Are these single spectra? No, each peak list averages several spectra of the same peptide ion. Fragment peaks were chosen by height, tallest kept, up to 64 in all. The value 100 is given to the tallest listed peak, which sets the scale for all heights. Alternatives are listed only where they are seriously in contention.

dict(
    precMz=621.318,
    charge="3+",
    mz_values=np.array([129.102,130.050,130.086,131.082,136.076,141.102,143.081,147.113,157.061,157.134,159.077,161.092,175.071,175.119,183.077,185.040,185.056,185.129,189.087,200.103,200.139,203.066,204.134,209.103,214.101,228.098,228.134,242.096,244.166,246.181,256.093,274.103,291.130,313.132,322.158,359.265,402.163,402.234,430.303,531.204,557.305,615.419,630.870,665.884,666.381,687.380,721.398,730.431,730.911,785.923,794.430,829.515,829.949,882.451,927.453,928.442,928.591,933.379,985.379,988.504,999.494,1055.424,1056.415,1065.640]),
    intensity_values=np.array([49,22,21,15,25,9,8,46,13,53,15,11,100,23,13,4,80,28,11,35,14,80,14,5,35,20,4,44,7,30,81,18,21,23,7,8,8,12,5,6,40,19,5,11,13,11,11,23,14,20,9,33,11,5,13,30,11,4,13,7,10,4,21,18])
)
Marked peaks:
| m/z | ion |
|---|---|
| 175.071 | a2 |
| 256.093 | b3-H2O |
| 203.066 | b2 |
| 185.056 | b2-H2O |
| 129.102 | y1-H2O |
| 147.113 | y1 |
| 246.181 | y2 |
| 130.086 | y1-NH3 |
| 785.923 | y14-H2O^2+ |
| 274.103 | b3 |
| 666.381 | y12^2+ |
| 359.265 | y3 |
| 402.163 | b4 |
| 531.204 | b5 |
| 430.303 | y4 |
| 933.379 | b9 |
Peptide call: DSAQEAGHHVVDK[Carboxymethyl]AIVK [high, 99%]
Modified residues: carboxymethylation on K13
Theoretical neutral mass: 1860.9330 Da
Taxon: Escherichia coli

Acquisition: Derived from Escherichia coli. Peptides were fragmented with HCD.